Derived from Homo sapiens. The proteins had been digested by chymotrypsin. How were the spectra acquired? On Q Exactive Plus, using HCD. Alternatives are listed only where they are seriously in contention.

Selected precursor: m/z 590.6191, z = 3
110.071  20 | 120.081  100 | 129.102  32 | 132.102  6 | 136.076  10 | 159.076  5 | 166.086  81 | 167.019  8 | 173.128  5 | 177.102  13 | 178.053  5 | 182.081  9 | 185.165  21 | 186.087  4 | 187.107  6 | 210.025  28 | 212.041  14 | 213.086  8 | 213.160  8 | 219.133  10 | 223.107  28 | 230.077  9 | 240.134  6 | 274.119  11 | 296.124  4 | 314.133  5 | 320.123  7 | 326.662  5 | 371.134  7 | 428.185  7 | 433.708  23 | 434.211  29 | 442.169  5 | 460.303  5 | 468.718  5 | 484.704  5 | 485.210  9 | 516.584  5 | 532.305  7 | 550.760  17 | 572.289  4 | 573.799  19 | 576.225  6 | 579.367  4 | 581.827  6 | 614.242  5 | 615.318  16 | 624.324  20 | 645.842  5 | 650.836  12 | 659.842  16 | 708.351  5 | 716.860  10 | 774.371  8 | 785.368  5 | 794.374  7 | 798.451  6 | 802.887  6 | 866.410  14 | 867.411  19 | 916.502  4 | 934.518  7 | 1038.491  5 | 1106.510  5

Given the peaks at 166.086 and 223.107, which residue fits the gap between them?
The difference is 57.021, which corresponds to glycine (G), residue mass 57.021.

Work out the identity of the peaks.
[(166.086, "y1"), (223.107, "y2"), (213.160, "b2"), (579.367, "b5"), (934.518, "b9"), (573.799, "b11++"), (624.324, "b12++"), (659.842, "b13++"), (716.860, "b14++"), (774.371, "b15++"), (802.887, "b16++"), (320.123, "y3-H2O"), (460.303, "b4-H2O"), (916.502, "b9-H2O"), (615.318, "b12-H2O++"), (650.836, "b13-H2O++"), (708.351, "b14-NH3++"), (794.374, "b16-NH3++"), (185.165, "a2"), (159.076, "internal-TG"), (186.087, "internal-AN"), (213.086, "internal-PD"), (230.077, "internal-ND"), (296.124, "internal-PDT-H2O"), (314.133, "internal-PDT"), (614.242, "internal-PDTAND"), (110.071, "imm H"), (120.081, "imm F")]

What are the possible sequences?
- VLKHTGPNSPDTANDGF 99%

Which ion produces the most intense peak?
The signal at m/z 120.081 corresponds to imm F, namely the immonium ion of phenylalanine.